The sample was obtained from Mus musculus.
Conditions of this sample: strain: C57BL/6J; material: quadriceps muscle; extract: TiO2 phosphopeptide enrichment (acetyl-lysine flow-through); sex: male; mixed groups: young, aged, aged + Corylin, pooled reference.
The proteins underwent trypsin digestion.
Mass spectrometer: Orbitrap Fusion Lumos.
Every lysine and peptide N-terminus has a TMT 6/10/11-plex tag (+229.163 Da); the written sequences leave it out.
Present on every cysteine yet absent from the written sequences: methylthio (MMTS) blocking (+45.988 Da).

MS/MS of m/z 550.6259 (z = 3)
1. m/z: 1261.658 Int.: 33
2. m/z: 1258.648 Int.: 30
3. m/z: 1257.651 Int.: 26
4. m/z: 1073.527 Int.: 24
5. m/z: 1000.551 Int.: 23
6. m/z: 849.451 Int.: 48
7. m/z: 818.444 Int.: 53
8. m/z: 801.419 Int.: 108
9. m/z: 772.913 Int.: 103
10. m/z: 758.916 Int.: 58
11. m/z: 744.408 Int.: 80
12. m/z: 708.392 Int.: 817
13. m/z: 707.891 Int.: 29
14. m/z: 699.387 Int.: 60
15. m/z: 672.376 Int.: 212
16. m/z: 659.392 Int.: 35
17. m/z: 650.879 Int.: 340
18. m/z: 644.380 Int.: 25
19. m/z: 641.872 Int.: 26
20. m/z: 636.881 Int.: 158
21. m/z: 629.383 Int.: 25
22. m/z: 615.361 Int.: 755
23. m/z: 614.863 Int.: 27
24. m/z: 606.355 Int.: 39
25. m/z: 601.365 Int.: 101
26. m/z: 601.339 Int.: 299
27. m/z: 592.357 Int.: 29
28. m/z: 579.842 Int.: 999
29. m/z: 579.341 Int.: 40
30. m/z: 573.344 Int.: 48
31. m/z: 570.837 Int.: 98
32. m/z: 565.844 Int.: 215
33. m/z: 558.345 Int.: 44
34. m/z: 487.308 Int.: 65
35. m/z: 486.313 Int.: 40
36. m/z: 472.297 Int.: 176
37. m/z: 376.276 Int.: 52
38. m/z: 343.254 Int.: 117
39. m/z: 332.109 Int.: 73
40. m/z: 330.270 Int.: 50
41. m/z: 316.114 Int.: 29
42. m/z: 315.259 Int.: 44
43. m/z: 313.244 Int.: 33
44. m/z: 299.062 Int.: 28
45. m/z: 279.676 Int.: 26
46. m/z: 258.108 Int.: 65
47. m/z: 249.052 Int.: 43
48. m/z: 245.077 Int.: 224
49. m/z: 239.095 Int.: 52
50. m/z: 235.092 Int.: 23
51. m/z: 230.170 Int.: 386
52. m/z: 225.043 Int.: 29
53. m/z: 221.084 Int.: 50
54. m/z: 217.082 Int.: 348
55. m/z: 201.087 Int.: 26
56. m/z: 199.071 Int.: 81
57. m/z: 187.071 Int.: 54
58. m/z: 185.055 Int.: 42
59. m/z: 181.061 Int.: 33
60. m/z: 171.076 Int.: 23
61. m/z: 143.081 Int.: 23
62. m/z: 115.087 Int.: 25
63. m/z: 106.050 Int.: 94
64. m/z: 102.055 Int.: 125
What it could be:
#1 LEEAEKAADES (prob. 99%)
Modified residues: only the fixed ones
Theoretical neutral mass: 1648.8561 Da
Mass error: -0.2 ppm
Intensity explained: 79%
Cleavages seen: 10 of 10
Termini: one end was not made by the enzyme
Labelled peaks:
y1	106.05
y2	235.09
y6	849.45
b1	343.25
b2	472.30
b3	601.34
b4	672.38
b5	801.42
b6++	579.84
b7++	615.36
b8++	650.88
b9++	708.39
b10++	772.91
y2-H2O	217.08
y3-H2O	332.11
b6-H2O++	570.84
b7-H2O++	606.36
b8-H2O++	641.87
b9-H2O++	699.39
a1	315.26
a3	573.34
a4	644.38
internal AA-CO	115.09
internal AA	143.08
internal AD	187.07
internal EA	201.09
internal DE	245.08
internal AAD	258.11
internal ADE	316.11
internal EK	487.31
internal AEK	558.35
internal AEKA	629.38
imm E	102.06
tag ion	230.17